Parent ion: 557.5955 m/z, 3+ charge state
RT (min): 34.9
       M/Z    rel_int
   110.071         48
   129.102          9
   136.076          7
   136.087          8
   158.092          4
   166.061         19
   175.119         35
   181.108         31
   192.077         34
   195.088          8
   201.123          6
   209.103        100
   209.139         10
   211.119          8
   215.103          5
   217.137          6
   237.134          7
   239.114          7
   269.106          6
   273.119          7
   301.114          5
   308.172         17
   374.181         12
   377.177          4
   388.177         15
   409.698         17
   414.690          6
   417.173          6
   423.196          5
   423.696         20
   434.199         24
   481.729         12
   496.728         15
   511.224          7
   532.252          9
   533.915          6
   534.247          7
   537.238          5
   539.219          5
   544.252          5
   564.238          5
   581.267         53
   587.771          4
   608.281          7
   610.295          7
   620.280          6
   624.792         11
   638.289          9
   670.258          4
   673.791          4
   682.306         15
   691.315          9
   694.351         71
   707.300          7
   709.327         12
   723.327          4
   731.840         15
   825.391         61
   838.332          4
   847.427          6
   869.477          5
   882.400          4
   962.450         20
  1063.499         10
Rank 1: AHVDGQTHMLFGSDR
ID confidence: very high, 99%
PTMs: none
Molecular formula: C70H107N23O23S
Calculated monoisotopic mass: 1669.7631 Da
Precursor error: +0.9 ppm
Protein match: Glutathione S-transferase kappa 1 (GSTK1, Q9Y2Q3)
Order taken from the database: G5-Q6
Annotated peaks:
110.071 imm(H)
158.092 y1-NH3
175.119 y1
181.108 a2
209.103 b2
209.139 int(HV-CO)
211.119 int(TH-CO)
215.103 int(VD)
237.134 int(HV)
239.114 int(TH)
269.106 int(HM)
273.119 y2-NH3
301.114 int(DGQ)
308.172 b3
377.177 y3
414.690 b8-H2O++
417.173 y4-NH3
423.196 b4
423.696 b8++
434.199 y4
481.729 y8++
532.252 y9++
533.915 y14+++
534.247 y14+++ 13C
564.238 y5-NH3
581.267 y5
587.771 y10-NH3++
608.281 b6
624.792 y11++
673.791 y12-NH3++
682.306 y12++
691.315 b13++
694.351 y6
709.327 b7
723.327 y13-NH3++
731.840 y13++
825.391 y7
962.450 y8
1063.499 y9

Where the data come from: Organism of origin: Homo sapiens. The sample: clinical group: histologically normal; time: adult; material: B cells; extract: basic reversed-phase peptide fractionation; method: basic reversed-phase fractionation, LTQ Orbitrap Elite; fraction: 10. Fragmentation type: HCD.